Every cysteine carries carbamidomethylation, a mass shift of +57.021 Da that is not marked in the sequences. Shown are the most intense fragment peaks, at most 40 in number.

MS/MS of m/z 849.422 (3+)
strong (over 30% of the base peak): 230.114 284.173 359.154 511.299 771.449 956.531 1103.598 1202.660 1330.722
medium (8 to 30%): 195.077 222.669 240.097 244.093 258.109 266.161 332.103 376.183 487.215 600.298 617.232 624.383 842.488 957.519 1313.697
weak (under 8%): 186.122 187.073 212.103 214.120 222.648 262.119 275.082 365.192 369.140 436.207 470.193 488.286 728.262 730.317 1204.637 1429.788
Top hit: TQEQLGEGCNVQVFNAFIGGLHK (confidence 99%)
Mods: only the fixed ones | Molecular formula: C111H172N32O35S | Calculated mass: 2545.2384 Da | Explained intensity: 85% | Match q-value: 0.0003 | Protein: N-acetyltransferase domain-containing protein (SMACR_01558, A0A8S9A1J8) | Residues: 113-135 | Neutral mass: 2545.244 Da | Order not fixed by the main ion series: T1-Q2, G6-N10, G19-L21, H22-K23
Annotation:
- int(NV-CO), 186.122
- int(GE), 187.073
- b2-H2O, 212.103
- int(NV), 214.120
- b2, 230.114
- int(QE-H2O), 240.097
- int(GEG), 244.093
- int(QE), 258.109
- int(FN), 262.119
- y2-H2O, 266.161
- int(CN), 275.082
- y2, 284.173
- int(GCN), 332.103
- b3, 359.154
- int(GGLH), 365.192
- b4-NH3, 470.193
- b4, 487.215
- y5, 511.299
- b5, 600.298
- y6, 624.383
- y7, 771.449
- y8, 842.488
- y9, 956.531
- y10, 1103.598
- y11, 1202.660
- y12-NH3, 1313.697
- y12, 1330.722
- y13, 1429.788

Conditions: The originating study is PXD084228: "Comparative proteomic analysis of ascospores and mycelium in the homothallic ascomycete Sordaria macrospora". organism=Sordaria macrospora. Sample conditions: genotype: wild type; medium: SWG medium. Proteolytic enzyme: trypsin. The instrument in this experiment was Q Exactive HF; ions were fragmented by HCD.